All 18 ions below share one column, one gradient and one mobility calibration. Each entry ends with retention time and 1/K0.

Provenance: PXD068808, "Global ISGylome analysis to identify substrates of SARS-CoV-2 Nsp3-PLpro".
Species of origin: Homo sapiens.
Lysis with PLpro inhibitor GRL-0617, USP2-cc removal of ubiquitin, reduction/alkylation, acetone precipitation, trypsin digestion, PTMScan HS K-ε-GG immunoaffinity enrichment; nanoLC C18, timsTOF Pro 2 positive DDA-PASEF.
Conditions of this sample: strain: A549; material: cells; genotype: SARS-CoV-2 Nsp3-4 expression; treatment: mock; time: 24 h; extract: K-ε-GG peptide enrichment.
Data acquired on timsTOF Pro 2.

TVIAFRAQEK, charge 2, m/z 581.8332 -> 1/K0 0.878, RT 24.3 min
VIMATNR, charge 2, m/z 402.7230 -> 1/K0 0.725, RT 19.8 min
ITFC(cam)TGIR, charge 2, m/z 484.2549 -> 1/K0 0.777, RT 31.7 min
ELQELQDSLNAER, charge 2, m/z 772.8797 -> 1/K0 0.963, RT 32.5 min
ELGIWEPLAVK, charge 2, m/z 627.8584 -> 1/K0 0.899, RT 44.4 min
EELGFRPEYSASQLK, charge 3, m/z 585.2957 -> 1/K0 0.787, RT 32.3 min
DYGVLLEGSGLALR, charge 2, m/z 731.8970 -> 1/K0 0.951, RT 44.6 min
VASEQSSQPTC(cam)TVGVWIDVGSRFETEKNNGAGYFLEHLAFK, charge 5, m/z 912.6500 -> 1/K0 1.030, RT 49.3 min
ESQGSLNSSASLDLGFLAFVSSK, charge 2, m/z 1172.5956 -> 1/K0 1.225, RT 52.4 min
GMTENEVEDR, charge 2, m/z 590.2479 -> 1/K0 0.841, RT 20.1 min
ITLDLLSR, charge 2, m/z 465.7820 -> 1/K0 0.779, RT 39.1 min
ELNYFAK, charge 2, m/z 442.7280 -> 1/K0 0.747, RT 29.3 min
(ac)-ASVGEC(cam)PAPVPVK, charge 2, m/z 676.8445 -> 1/K0 0.914, RT 31.9 min
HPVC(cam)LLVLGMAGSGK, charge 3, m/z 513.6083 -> 1/K0 0.788, RT 39.3 min
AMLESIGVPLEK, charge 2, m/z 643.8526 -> 1/K0 0.914, RT 39.0 min
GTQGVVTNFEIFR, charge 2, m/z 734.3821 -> 1/K0 0.990, RT 41.7 min
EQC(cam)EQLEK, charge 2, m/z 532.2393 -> 1/K0 0.819, RT 17.0 min
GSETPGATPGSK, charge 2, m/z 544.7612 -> 1/K0 0.790, RT 15.5 min